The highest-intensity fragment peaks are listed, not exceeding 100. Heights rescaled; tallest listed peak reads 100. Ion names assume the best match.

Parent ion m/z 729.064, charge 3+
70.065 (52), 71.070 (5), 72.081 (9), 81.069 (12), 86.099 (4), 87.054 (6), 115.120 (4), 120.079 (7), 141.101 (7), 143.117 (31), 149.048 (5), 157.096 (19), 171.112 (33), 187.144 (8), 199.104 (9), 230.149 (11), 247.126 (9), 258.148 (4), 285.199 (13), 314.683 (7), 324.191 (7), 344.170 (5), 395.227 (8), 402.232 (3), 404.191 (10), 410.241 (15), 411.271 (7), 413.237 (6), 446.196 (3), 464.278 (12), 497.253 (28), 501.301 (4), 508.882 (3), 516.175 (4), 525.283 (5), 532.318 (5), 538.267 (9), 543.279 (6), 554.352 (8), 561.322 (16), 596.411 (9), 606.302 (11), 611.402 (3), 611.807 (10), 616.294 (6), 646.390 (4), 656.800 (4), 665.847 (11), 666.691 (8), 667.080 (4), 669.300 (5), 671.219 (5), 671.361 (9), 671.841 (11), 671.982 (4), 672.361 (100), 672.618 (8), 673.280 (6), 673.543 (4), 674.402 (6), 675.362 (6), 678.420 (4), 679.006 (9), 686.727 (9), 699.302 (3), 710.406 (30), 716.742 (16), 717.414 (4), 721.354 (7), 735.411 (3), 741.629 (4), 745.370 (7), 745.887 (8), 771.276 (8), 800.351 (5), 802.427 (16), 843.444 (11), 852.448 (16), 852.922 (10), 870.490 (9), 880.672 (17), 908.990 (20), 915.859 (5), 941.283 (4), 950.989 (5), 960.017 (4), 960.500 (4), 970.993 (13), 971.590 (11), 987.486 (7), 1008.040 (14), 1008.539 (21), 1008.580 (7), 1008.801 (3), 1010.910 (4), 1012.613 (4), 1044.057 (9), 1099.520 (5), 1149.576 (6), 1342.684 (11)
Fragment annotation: 675.362 [y_6], 1342.684 [y_12], 671.841 [y_12^2], 745.370 [y_13^2], 852.448 [y_15^2], 908.990 [y_16^2], 1008.040 [y_18^2], 672.361 [y_18^3], 171.112 [b_2], 230.149 [y_2-H2O], 843.444 [y_15-H2O^2], 950.989 [y_17-NH3^2], 464.278 [b_5-H2O], 678.420 [b_7-H2O], 960.500 [b_18-H2O^2], 143.117 [a_2], 410.241 [int. PPSK], 413.237 [int. PTIT], 70.065 [immonium P], 72.081 [immonium V], 86.099 [immonium L/I], 87.054 [immonium N], 120.079 [immonium F], 71.070 [immonium P+i], 1008.539 [y_18^2+i]
Candidate: VAPTITLFPPSKEELNEATK
Conf.: fairly high, 90%
Formula: C99H161N23O32
Calculated monoisotopic mass: 2184.1678 Da
Explained intensity: 42%
Bonds covered: 6 of 19
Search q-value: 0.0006

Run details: Peptides were produced with trypsin as the protease. Fragmentation | CID.